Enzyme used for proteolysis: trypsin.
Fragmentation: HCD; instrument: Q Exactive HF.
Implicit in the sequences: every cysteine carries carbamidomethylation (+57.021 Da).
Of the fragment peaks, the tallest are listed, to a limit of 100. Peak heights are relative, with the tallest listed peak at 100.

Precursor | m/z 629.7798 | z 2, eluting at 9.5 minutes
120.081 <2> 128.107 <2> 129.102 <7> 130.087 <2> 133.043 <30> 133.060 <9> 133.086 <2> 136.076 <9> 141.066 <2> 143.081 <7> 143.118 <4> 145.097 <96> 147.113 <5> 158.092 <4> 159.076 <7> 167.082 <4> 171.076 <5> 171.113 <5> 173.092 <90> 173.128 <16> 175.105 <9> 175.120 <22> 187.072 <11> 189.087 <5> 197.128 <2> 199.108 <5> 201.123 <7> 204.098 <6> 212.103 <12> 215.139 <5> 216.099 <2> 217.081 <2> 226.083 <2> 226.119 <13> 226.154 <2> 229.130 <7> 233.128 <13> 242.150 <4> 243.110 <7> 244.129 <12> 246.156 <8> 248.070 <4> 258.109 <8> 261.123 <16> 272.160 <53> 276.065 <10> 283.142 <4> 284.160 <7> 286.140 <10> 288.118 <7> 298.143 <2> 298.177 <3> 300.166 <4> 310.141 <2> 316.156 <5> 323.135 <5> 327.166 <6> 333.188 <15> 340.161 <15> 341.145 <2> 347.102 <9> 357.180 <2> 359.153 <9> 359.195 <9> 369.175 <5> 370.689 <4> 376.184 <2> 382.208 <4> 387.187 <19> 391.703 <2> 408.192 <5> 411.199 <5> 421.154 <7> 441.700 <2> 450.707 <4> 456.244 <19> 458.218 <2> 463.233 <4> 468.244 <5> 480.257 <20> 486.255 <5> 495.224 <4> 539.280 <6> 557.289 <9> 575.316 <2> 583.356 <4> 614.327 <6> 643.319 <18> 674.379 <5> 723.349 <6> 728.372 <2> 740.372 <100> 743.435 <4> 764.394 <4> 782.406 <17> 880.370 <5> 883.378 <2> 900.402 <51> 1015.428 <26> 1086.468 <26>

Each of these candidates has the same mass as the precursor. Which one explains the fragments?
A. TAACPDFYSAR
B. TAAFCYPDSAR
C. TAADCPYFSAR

TAADCPYFSAR, candidate C.

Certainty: 99%
Interpreted peaks:
mz,ion
120.081,imm F
133.043,imm C(cam)
136.076,imm Y
141.066,int. SA-H2O
143.081,int. AA
145.097,a2
158.092,y1-NH3
159.076,int. SA
173.092,b2
175.120,y1
187.072,int. AD
226.119,b3-H2O
229.130,y2-NH3
233.128,int. PY-CO
244.129,b3
246.156,y2
248.070,int. DC-CO
258.109,int. AAD
261.123,int. PY
276.065,int. DC
333.188,y3
341.145,b4-H2O
347.102,int. ADC
359.153,b4
370.689,y6 2+
408.192,int. PYF
421.154,int. CPY
441.700,y7-H2O 2+
450.707,y7 2+
463.233,y4-NH3
480.257,y4
495.224,int. PYFS
643.319,y5
723.349,y6-NH3
740.372,y6
883.378,y7-NH3
900.402,y7
1015.428,y8
1086.468,y9